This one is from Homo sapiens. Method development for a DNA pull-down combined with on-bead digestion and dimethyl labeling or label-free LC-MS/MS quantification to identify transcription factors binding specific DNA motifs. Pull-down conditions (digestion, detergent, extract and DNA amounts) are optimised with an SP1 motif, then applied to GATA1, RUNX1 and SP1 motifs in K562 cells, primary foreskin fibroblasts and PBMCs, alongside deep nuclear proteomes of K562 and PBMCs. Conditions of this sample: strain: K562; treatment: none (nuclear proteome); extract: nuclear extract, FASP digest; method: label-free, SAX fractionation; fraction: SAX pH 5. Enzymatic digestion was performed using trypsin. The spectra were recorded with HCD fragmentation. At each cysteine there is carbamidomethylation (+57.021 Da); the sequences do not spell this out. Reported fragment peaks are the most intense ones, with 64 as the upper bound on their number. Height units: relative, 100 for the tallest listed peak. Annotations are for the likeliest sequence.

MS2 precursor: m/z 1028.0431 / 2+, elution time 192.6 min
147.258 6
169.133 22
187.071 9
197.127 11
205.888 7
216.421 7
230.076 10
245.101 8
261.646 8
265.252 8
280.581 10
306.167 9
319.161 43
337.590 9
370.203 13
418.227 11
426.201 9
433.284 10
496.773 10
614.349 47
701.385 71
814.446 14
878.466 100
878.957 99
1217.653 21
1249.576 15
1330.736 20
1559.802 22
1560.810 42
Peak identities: int(PV-CO) = 169.13 | b2 = 187.07 | int(PV) = 197.13 | int(NN[+0.9840]) = 230.08 | y3 = 319.16 | y4 = 418.23 | int(PVNN[+0.9840]) = 426.20 | y6 = 614.35 | y7 = 701.39 | y16(2+) = 878.47 | y11 = 1217.65 | y12 = 1330.74 | y14 = 1559.80
Best match: EGLPVNN[+0.9840]IFQQISPVVGDK (confidence 55%); or EGLPVN[+0.9840]NIFQQISPVVGDK (confidence 45%)
Taxon: Homo sapiens